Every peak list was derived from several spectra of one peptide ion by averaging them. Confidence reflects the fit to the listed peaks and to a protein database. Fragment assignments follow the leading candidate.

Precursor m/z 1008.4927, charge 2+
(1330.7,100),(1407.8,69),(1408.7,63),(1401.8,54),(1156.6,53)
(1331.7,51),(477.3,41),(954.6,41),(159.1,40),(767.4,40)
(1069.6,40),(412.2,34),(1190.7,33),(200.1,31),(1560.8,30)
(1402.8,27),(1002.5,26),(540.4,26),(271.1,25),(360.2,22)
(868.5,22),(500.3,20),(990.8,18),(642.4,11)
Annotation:
y10: 954.6
y11 +D: 1069.6
y12 +S: 1156.6
y14 +SS: 1330.7
y15 +A: 1401.8
y2-H2O: 200.1
a5: 500.3
immonium W: 159.1
y14 M+1: 1331.7
y15 M+1: 1402.8
Proposed sequence: AWQAASASSSDAANANPVVAK
ID confidence: strong
Mods: none
Molecular formula: C85H134N26O31
Explained intensity: 50%
Stretches of unproven order: A1-S6, A12-K21

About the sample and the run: Species: Zea mays. Fragmentation technique: HCD. Low-resolution MS/MS; allow 0.5 m/z on fragment masses.